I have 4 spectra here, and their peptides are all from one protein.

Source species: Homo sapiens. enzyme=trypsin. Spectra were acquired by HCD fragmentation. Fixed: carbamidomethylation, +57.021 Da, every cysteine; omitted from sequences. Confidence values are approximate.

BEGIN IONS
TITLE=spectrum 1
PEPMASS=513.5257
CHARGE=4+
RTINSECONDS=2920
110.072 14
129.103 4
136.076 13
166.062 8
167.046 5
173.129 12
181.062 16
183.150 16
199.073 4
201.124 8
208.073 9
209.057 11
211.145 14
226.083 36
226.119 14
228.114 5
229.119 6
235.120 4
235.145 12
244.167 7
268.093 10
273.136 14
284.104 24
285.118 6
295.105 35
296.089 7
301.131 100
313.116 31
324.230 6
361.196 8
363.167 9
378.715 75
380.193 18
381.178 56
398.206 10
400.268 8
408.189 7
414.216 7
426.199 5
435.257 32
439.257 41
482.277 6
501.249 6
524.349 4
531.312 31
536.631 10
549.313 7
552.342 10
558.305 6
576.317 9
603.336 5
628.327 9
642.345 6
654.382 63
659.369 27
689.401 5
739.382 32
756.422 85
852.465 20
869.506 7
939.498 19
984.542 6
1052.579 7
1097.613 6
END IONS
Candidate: ENSLYHPILDIPQMRPK (prob. 99%)
Interpreted peaks: 301.131 = internal YH, 756.422 = y6, 378.715 = y6(2+), 654.382 = y11(2+), 439.257 = internal PILD, 226.083 = b2-H2O, 435.257 = y7(2+), 531.312 = y4, 313.116 = b3-H2O, 659.369 = y5, 183.150 = internal PI-CO, 211.145 = internal PI, 110.072 = immonium H, 226.119 = internal PQ, 273.136 = internal YH-CO, 136.076 = immonium Y, 173.129 = internal SL-CO, 536.631 = y13(3+), 552.342 = internal PILDI, 201.124 = internal SL, 400.268 = y3, 414.216 = internal LYH, 869.506 = y7, 549.313 = y9(2+), 244.167 = y2, 501.249 = internal SLYH, 1097.613 = y9, 984.542 = y8, 642.345 = y5-NH3, 324.230 = internal PIL, 482.277 = y12(3+), 229.119 = internal LD, 426.199 = b4-H2O, 603.336 = y15(3+), 235.120 = internal HP, 129.103 = y1-H2O

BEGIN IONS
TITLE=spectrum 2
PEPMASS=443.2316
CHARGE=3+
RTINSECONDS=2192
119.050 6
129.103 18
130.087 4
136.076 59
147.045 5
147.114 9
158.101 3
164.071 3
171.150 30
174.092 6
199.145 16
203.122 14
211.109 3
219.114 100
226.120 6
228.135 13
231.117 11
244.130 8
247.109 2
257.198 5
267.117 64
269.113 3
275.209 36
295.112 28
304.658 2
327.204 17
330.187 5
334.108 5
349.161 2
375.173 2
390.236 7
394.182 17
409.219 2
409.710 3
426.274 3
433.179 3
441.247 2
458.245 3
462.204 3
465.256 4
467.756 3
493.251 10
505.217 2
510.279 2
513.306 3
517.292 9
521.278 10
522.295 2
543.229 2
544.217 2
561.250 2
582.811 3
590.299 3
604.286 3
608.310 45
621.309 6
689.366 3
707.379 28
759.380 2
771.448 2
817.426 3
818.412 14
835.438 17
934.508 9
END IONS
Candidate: YMVVQVSMDKK (prob. 99%)
Interpreted peaks: 267.117 = a2, 136.076 = immonium Y, 608.310 = y5, 275.209 = y2, 171.150 = internal VV-CO, 295.112 = b2, 707.379 = y6, 129.103 = y1-H2O, 394.182 = b3, 327.204 = internal VVQ, 835.438 = y7, 199.145 = internal VV, 818.412 = y7-NH3, 203.122 = internal MV-CO, 228.135 = internal VQ, 231.117 = internal MV, 521.278 = y4, 493.251 = b4, 517.292 = y9(2+), 934.508 = y8, 147.114 = y1, 244.130 = internal DK, 390.236 = y3, 621.309 = b5, 257.198 = y2-H2O, 334.108 = internal SMD, 330.187 = internal MVV, 130.087 = y1-NH3, 465.256 = a4, 582.811 = y10(2+), 817.426 = y7-H2O, 604.286 = b5-NH3, 426.274 = internal VVQV, 689.366 = y6-H2O, 590.299 = y5-H2O, 409.710 = y7-NH3(2+), 467.756 = y8(2+), 462.204 = internal SMDK, 433.179 = internal VSMD, 458.245 = internal MVVQ, 409.219 = y7-H2O(2+), 304.658 = y5(2+), 375.173 = internal MDK

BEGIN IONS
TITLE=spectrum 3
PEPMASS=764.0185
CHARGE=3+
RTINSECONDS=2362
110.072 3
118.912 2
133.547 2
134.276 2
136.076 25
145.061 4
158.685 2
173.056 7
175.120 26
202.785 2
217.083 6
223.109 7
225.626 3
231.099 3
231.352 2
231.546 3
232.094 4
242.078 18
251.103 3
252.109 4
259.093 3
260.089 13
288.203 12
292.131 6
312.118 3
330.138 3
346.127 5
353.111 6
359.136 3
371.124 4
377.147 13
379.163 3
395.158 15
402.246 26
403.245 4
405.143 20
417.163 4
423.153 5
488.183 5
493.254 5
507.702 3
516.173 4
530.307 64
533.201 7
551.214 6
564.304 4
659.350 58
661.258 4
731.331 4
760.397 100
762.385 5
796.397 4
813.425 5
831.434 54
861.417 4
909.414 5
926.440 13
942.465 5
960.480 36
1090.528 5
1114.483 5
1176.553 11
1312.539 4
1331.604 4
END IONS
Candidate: N[+0.9840]GSYQGALHNASEEATEQNIR (prob. 99%)
Interpreted peaks: 760.397 = y6, 530.307 = y4, 659.350 = y5, 831.434 = y7, 960.480 = y8, 175.120 = y1, 402.246 = y3, 136.076 = immonium Y, 405.143 = b4-H2O, 242.078 = b3-H2O, 395.158 = a4, 260.089 = b3, 288.203 = y2, 1176.553 = y10, 533.201 = b5-H2O, 223.109 = internal SY-CO, 173.056 = b2, 551.214 = b5, 292.131 = internal YQ, 217.083 = internal SE, 1114.483 = b11, 942.465 = y8-H2O, 423.153 = b4, 346.127 = internal SEE, 813.425 = y7-H2O, 417.163 = internal ASEE, 661.258 = b7-H2O, 861.417 = y16-H2O(2+), 232.094 = a3, 145.061 = a2, 252.109 = internal HN, 251.103 = internal SY, 379.163 = internal SYQ, 110.072 = immonium H, 259.093 = internal EE, 231.099 = internal TE

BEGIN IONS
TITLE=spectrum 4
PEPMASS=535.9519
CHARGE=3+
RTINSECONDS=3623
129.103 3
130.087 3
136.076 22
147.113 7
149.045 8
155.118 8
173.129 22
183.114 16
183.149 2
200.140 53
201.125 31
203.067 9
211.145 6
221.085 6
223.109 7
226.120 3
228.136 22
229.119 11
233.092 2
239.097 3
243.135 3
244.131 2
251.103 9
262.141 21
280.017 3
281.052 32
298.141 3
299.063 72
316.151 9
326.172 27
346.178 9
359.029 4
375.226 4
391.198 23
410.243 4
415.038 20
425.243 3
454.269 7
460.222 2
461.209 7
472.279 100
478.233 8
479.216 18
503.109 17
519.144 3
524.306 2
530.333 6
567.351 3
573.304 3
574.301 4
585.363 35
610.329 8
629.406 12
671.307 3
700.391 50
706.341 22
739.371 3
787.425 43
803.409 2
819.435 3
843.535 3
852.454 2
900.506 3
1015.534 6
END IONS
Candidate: NLYSLDLSDLPLDK (prob. 99%)
Interpreted peaks: 472.279 = y4, 200.140 = a2, 700.391 = y6, 787.425 = y7, 585.363 = y5, 201.125 = internal SL, 326.172 = internal DLP, 391.198 = b3, 173.129 = internal SL-CO, 706.341 = b6, 228.136 = b2, 136.076 = immonium Y, 262.141 = y2, 479.216 = internal YSLD, 183.114 = internal SL-H2O, 229.119 = internal LD, 316.151 = internal SLD, 203.067 = internal SD, 251.103 = internal YS, 478.233 = b4, 223.109 = internal YS-CO, 454.269 = y4-H2O, 147.113 = y1, 461.209 = b4-NH3, 211.145 = internal LP, 1015.534 = y9, 375.226 = y3, 573.304 = b5-H2O, 129.103 = y1-H2O, 298.141 = internal SLD-H2O, 900.506 = y8, 819.435 = b7, 130.087 = y1-NH3, 567.351 = y5-H2O, 244.131 = y2-H2O, 460.222 = b4-H2O, 183.149 = internal LP-CO, 233.092 = internal YS-H2O

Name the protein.
Ral GTPase-activating protein subunit alpha-1 (RALGAPA1, Q6GYQ0).